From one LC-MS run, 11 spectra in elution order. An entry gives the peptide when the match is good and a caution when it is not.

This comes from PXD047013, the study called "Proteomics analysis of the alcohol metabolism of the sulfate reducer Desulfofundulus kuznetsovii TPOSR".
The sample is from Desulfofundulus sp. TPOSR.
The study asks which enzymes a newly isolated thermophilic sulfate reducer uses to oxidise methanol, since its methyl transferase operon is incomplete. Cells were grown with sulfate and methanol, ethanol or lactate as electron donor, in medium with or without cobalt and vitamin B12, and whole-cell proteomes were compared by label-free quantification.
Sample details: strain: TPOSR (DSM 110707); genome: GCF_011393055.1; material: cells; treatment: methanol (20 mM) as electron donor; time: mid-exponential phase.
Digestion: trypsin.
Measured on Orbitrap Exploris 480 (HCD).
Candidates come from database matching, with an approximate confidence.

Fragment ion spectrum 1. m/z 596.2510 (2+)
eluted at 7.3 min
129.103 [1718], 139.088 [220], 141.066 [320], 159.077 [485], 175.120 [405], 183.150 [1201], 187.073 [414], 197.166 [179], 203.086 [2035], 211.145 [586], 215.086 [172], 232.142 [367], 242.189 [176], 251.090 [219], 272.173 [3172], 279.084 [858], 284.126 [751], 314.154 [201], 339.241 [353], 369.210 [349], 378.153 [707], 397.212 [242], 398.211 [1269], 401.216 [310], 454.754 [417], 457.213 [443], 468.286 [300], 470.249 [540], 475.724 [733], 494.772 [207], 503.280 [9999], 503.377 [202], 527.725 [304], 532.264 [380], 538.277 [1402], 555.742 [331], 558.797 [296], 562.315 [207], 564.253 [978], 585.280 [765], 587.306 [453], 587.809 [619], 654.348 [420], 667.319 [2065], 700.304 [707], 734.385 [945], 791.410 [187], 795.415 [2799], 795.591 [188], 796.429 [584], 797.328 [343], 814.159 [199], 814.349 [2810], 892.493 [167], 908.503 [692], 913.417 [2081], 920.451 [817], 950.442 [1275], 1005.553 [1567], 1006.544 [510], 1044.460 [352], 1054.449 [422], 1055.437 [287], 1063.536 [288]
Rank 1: M(+15.99)MVNDDTHGR
Conf.: very likely
Other contenders: MM(+15.99)VNDDTHGR (long shot)
Theoretical neutral mass: 1190.4808 Da | Peptide ends: one end was not made by the enzyme
Annotated peaks (top candidate): 175.120: y1, 215.086: b2-CH4SO, 232.142: y2, 251.090: a2, 279.084: b2, 314.154: b3-CH4SO, 378.153: b3, 457.213: y8 2+, 470.249: y4, 564.253: prec-CH4SO 2+, 585.280: y5, 700.304: y6, 797.328: y7-NH3, 814.349: y7, 913.417: y8, 1044.460: y9

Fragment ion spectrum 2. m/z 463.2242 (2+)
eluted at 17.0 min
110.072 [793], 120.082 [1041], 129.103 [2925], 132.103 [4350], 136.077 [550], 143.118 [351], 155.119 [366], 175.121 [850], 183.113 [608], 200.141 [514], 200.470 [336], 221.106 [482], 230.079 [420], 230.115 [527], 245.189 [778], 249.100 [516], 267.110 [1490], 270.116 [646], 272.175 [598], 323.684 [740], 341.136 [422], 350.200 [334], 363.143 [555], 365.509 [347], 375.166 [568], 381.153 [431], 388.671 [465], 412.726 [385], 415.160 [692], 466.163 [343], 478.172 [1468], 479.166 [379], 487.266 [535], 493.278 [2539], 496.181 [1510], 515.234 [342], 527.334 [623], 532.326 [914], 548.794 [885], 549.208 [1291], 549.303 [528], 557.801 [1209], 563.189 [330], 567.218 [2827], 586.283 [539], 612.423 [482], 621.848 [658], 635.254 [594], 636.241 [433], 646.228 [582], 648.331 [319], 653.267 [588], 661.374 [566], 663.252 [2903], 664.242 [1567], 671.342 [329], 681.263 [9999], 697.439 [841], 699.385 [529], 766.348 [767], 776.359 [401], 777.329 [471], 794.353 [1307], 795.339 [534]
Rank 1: EHNDANIL
Conf.: near certain
Theoretical neutral mass: 924.4301 Da | Peptide ends: one end was not made by the enzyme
Annotated peaks: 110.072: imm(H), 132.103: y1, 230.079: internal-ND, 245.189: y2, 249.100: b2-H2O, 267.110: b2, 341.136: b6 2+, 363.143: b3-H2O, 381.153: b3, 388.671: b7-H2O 2+, 415.160: internal-NDAN, 478.172: b4-H2O, 496.181: b4, 549.208: b5-H2O, 567.218: b5, 653.267: a6, 663.252: b6-H2O, 681.263: b6, 766.348: a7, 794.353: b7

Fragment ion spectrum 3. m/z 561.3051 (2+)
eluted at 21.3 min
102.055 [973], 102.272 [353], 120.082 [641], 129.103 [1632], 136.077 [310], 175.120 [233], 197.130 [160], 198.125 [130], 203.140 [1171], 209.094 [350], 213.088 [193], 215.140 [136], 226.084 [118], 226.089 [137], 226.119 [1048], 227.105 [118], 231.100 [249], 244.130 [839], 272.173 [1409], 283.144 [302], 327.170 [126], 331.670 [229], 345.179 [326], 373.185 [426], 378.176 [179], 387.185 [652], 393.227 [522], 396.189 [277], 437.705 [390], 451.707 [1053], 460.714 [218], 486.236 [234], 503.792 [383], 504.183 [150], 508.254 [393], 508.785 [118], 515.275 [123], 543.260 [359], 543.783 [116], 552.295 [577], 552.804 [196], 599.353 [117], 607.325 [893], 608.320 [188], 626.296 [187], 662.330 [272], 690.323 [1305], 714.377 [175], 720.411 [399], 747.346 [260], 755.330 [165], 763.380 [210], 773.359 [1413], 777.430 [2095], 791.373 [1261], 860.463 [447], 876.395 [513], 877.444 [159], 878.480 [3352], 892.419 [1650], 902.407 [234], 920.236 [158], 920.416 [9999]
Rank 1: DKTGLVDFAR
Conf.: near certain
Theoretical neutral mass: 1120.5877 Da | Peptide ends: one end was not made by the enzyme
Annotated peaks: 120.082: imm(F), 175.120: y1, 226.119: b2-H2O, 227.105: b2-NH3, 244.130: b2, 327.170: b3-H2O, 345.179: b3, 393.227: y3, 503.792: y9 2+, 508.254: y4, 552.295: prec-H2O 2+, 607.325: y5, 720.411: y6, 777.430: y7, 860.463: y8-H2O, 878.480: y8

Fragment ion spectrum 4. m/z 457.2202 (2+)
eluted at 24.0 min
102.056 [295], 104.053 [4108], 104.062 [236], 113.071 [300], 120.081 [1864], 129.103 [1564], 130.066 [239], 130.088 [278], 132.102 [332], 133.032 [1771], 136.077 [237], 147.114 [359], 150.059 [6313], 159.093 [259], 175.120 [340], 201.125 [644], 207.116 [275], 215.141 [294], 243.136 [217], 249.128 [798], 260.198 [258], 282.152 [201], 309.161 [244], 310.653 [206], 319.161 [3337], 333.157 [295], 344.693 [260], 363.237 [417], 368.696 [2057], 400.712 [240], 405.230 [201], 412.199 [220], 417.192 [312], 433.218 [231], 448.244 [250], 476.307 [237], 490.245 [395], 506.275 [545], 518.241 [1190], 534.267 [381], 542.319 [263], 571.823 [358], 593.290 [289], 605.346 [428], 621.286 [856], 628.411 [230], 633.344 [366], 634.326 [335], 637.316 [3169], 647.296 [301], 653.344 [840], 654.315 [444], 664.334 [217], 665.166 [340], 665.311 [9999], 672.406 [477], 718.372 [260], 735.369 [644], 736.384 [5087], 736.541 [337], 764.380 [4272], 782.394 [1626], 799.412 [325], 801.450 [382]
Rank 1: MERTFVM
Conf.: near certain
Theoretical neutral mass: 912.4197 Da | Peptide ends: one end was not made by the enzyme
Annotated peaks: 102.056: imm(E), 104.053: imm(M), 120.081: imm(F), 150.059: y1, 249.128: y2, 333.157: b5 2+, 405.230: internal-RTF, 417.192: b3, 490.245: a4, 518.241: b4, 534.267: internal-ERTF, 637.316: a5, 647.296: b5-H2O, 653.344: y5, 665.311: b5, 736.384: a6, 764.380: b6, 782.394: y6

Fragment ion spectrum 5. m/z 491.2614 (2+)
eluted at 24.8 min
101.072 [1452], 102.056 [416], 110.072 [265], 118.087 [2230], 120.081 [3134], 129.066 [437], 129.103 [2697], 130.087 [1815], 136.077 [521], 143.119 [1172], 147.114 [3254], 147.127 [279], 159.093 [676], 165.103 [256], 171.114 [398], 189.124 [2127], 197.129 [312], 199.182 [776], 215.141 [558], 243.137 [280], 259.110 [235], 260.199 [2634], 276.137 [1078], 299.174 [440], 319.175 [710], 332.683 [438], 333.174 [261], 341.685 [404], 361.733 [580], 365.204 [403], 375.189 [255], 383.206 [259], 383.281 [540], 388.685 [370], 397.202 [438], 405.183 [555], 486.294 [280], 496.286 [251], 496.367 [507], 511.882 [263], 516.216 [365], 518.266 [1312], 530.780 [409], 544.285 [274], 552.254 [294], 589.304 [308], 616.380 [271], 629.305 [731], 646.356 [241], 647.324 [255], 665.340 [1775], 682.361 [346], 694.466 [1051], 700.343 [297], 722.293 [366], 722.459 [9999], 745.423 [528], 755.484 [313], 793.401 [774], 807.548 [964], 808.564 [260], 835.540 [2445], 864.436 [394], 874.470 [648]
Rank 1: M(+15.99)KELFQAV
Conf.: near certain
Theoretical neutral mass: 980.5001 Da | Peptide ends: one end was not made by the enzyme
Annotated peaks: 101.072: imm(Q), 102.056: imm(E), 118.087: y1, 120.081: imm(F), 171.114: y2-H2O, 189.124: y2, 259.110: b2-NH3, 276.137: b2, 299.174: y3-H2O, 333.174: b5 2+, 388.685: b6-NH3 2+, 397.202: b6 2+, 405.183: b3, 518.266: b4, 647.324: b5-H2O, 665.340: b5, 793.401: b6, 864.436: b7

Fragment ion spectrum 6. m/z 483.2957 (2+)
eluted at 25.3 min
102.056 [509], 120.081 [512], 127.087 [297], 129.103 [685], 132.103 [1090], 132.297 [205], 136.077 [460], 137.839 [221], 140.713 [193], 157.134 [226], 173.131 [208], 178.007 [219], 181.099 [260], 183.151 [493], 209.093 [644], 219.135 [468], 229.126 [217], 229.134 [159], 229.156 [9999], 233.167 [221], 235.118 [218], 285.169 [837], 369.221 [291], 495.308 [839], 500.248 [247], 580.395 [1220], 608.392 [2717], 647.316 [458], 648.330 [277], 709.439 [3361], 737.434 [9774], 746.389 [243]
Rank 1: AGRPLIEPI
Conf.: near certain
Theoretical neutral mass: 964.5706 Da | Peptide ends: one end was not made by the enzyme
Annotated peaks: 102.056: imm(E), 132.103: y1, 229.156: y2, 285.169: b3, 369.221: b7 2+, 495.308: b5, 580.395: a6, 608.392: b6, 709.439: a7, 737.434: b7

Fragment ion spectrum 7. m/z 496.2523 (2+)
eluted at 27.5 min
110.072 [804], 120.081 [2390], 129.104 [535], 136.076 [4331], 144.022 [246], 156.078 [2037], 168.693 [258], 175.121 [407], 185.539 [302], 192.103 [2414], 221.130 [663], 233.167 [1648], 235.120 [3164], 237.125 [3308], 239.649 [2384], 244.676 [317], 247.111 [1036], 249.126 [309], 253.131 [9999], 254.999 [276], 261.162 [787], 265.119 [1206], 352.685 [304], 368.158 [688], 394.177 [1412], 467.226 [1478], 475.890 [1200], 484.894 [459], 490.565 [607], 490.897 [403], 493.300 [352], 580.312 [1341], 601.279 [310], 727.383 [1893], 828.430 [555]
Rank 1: YTFIVDPH
Conf.: near certain
Theoretical neutral mass: 990.4811 Da | Peptide ends: one end was not made by the enzyme
Annotated peaks: 110.072: imm(H), 120.081: imm(F), 136.076: imm(Y), 156.078: y1, 221.130: internal-TF-CO, 233.167: internal-FI-CO, 235.120: y2-H2O, 237.125: a2, 247.111: b2-H2O, 249.126: internal-TF, 253.131: y2, 261.162: internal-FI, 265.119: b2, 368.158: y3, 394.177: b3-H2O, 467.226: y4, 580.312: y5, 727.383: y6, 828.430: y7

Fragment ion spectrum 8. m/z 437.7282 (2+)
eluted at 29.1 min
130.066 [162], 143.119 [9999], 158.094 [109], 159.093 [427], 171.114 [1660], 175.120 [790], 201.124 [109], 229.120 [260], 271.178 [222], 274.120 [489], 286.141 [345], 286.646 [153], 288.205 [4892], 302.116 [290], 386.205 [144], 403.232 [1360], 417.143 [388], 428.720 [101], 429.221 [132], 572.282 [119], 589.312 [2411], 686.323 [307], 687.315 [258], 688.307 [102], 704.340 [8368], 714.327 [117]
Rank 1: GIDWDLR
Conf.: near certain
Theoretical neutral mass: 873.4345 Da | Peptide ends: one end was not made by the enzyme
Annotated peaks: 143.119: a2, 158.094: y1-NH3, 159.093: imm(W), 171.114: b2, 175.120: y1, 201.124: internal-ID-CO, 229.120: internal-ID, 271.178: y2-NH3, 274.120: internal-DW-CO, 286.141: b3, 286.646: y4-NH3 2+, 288.205: y2, 302.116: internal-DW, 386.205: y3-NH3, 403.232: y3, 417.143: internal-DWD, 428.720: prec-H2O 2+, 572.282: y4-NH3, 589.312: y4, 686.323: y5-H2O, 687.315: y5-NH3, 704.340: y5

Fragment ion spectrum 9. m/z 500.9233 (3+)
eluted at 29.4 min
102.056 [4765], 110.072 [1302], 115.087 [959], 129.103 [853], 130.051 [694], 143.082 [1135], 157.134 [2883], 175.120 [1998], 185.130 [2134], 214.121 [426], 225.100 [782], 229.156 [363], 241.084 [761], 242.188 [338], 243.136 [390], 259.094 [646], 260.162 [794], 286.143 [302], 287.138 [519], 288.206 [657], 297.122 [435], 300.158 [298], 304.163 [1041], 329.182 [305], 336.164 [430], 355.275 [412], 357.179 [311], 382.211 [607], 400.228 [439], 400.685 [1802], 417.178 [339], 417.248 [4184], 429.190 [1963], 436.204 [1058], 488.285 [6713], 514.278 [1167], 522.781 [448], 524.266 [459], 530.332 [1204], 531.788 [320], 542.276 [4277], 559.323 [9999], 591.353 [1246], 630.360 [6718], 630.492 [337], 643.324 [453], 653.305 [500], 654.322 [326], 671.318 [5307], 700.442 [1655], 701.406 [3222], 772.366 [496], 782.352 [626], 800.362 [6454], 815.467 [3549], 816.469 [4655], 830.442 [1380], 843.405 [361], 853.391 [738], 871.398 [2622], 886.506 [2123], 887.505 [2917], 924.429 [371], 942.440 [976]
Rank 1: no peptide assigned

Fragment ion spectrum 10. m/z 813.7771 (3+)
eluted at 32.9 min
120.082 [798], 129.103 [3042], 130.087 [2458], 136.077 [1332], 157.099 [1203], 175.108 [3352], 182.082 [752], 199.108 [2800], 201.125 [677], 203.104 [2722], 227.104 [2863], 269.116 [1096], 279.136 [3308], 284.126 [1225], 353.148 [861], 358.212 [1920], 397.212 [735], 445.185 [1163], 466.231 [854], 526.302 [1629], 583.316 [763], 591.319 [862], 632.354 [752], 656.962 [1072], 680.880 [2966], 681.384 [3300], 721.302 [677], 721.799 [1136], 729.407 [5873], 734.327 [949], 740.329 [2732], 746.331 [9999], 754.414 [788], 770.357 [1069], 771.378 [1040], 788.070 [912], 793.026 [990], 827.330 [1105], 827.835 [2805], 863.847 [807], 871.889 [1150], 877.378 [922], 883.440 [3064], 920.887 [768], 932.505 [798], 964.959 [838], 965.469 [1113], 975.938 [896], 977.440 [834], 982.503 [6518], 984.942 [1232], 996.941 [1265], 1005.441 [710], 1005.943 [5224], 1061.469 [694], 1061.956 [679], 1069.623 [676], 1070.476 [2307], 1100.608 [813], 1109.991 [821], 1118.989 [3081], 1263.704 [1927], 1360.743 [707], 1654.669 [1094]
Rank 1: GYSHPVEIVPPPGLEIEVPAPNK
Conf.: very likely
Theoretical neutral mass: 2438.2846 Da | Peptide ends: one end was not made by the enzyme
Annotated peaks: 129.103: y1-H2O, 130.087: y1-NH3, 136.077: imm(Y), 358.212: y3, 397.212: internal-PGLE, 445.185: b4, 526.302: y5, 591.319: internal-PPPGLE, 632.354: y12 2+, 680.880: y13 2+, 681.384: y13 2+ isotope, 729.407: y14 2+, 754.414: y7, 770.357: b7, 883.440: b8, 982.503: b9, 1263.704: y12, 1360.743: y13

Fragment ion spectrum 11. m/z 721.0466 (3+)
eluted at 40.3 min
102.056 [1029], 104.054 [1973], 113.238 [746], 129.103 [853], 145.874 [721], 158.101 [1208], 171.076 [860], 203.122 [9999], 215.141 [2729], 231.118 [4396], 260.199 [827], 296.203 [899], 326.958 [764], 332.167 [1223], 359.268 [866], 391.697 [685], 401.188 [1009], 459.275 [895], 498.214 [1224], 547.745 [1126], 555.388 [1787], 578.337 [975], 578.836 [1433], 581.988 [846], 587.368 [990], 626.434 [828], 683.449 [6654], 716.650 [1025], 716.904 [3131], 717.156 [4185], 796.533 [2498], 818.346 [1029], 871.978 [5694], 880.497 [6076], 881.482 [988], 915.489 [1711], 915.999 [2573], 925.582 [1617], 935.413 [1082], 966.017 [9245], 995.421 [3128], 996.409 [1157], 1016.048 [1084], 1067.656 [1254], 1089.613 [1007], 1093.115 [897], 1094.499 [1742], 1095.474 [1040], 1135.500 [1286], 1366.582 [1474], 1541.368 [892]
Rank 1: MVTSPDEAAAVAAEIGAPVVIK and a sodium ion in place of a proton (+21.982 Da), position not fixed by the fragments
Conf.: very likely
Annotated peaks: 102.056: imm(E), 104.054: imm(M), 129.103: y1-H2O, 203.122: a2, 231.118: b2, 260.199: y2, 332.167: b3, 359.268: y3, 401.188: b4-H2O, 555.388: y5, 626.434: y6, 683.449: y7, 796.533: y8, 871.978: y18 2+, 915.489: y19 2+, 925.582: y9, 966.017: y20 2+, 995.421: b10, 1067.656: y11, 1094.499: b11